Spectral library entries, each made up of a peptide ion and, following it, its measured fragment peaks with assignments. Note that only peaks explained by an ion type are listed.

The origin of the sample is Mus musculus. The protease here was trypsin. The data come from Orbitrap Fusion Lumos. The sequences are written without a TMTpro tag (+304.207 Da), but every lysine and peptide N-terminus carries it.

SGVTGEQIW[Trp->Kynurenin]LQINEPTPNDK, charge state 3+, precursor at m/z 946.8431
BEGIN PEAKS
[171.113,3] [internal PT-CO]
[187.071,9] [internal GE]
[199.107,5] [internal PT]
[228.134,3] [internal IN]
[244.092,10] [internal NE]
[258.108,3] [internal EQ]
[288.119,7] [internal TGE]
[304.165,12] [internal IW[Trp->Kynurenin]]
[305.214,13] [intact tag]
[315.130,6] [internal GEQ]
[327.129,3] [internal PND]
[339.165,3] [internal INE-H2O]
[356.194,3] [internal QIN]
[357.176,3] [internal INE]
[380.713,4] [y4-NH3^2]
[392.246,10] [b1]
[416.176,5] [internal TGEQ]
[432.224,8] [internal QIW[Trp->Kynurenin]]
[449.269,9] [b2]
[451.320,35] [y1]
[520.341,7] [a3]
[548.336,39] [b3]
[566.346,20] [y2]
[649.384,38] [b4]
[680.389,11] [y3]
[706.405,17] [b5]
[760.419,4] [y4-NH3]
[777.442,100] [y4]
[807.454,5] [a6]
[835.448,60] [b6]
[878.487,8] [y5]
[935.516,8] [a7]
[957.531,6] [y6-H2O]
[963.507,91] [b7]
[975.543,61] [y6]
[1048.597,7] [a8]
[1076.591,45] [b8]
[1086.572,7] [y7-H2O]
[1104.582,4] [y7]
[1201.601,3] [y8-NH3]
[1218.628,10] [y8]
[1266.662,18] [b9]
[1331.709,4] [y9]
[1379.744,7] [b10]
[1507.812,4] [b11]
END PEAKS
Match confidence: high

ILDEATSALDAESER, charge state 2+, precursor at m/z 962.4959
BEGIN PEAKS
[158.092,4] [y1-NH3]
[175.118,21] [y1]
[305.213,23] [intact tag]
[374.167,5] [y3-NH3]
[390.302,23] [a1]
[391.191,15] [y3]
[418.297,48] [b1]
[520.235,4] [y4]
[531.380,13] [b2]
[591.271,100] [y5]
[646.406,25] [b3]
[689.269,6] [y6-NH3]
[706.298,5] [y6]
[747.453,3] [a4]
[775.449,15] [b4]
[846.486,14] [b5]
[947.531,7] [b6]
[977.445,6] [y9]
[1016.553,4] [b7-H2O]
[1034.567,6] [b7]
[1078.495,11] [y10]
[1105.600,6] [b8]
[1149.534,18] [y11]
[1260.563,9] [y12-H2O]
[1278.575,46] [y12]
[1333.714,16] [b10]
[1376.576,4] [y13-NH3]
[1393.601,23] [y13]
[1506.687,41] [y14]
[1749.857,8] [b14]
END PEAKS
Match confidence: very high

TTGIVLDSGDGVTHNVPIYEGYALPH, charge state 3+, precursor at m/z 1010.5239
BEGIN PEAKS
[110.071,26] [imm(H)]
[136.075,17] [imm(Y)]
[156.076,47] [y1]
[183.149,4] [internal PI-CO]
[211.143,6] [internal PI]
[235.118,71] [y2-H2O]
[239.113,5] [internal TH]
[252.108,6] [internal HN]
[253.129,100] [y2]
[305.214,3] [intact tag]
[350.134,4] [internal YEG]
[351.176,3] [internal HNV]
[353.156,6] [internal THN]
[366.213,6] [y3]
[374.207,5] [internal PIY]
[406.261,9] [b1]
[452.224,5] [internal VTHN]
[503.249,6] [internal PIYE]
[507.308,4] [b2]
[560.270,5] [internal PIYEG]
[564.330,11] [b3]
[649.419,6] [a4]
[677.414,28] [b4]
[723.333,7] [internal PIYEGY]
[776.481,30] [b5]
[889.564,14] [b6]
[1004.590,23] [b7]
[1091.622,4] [b8]
[1159.573,11] [y10]
[1215.623,5] [b21^2]
[1258.633,4] [y11]
[1263.668,14] [b10]
[1320.690,9] [b11]
[1332.668,4] [b23^2]
[1419.759,10] [b12]
[1502.789,4] [b13-H2O]
[1520.804,10] [b13]
[1629.872,3] [a14]
[1639.852,3] [b14-H2O]
[1657.868,8] [b14]
[1743.913,7] [a15]
[1753.898,4] [b15-H2O]
[1771.908,38] [b15]
[1842.980,7] [a16]
[1853.963,7] [b16-NH3]
[1870.974,44] [b16]
[2064.097,3] [b18-NH3]
[2081.111,11] [b18]
[2244.167,3] [b19]
END PEAKS
Match confidence: very high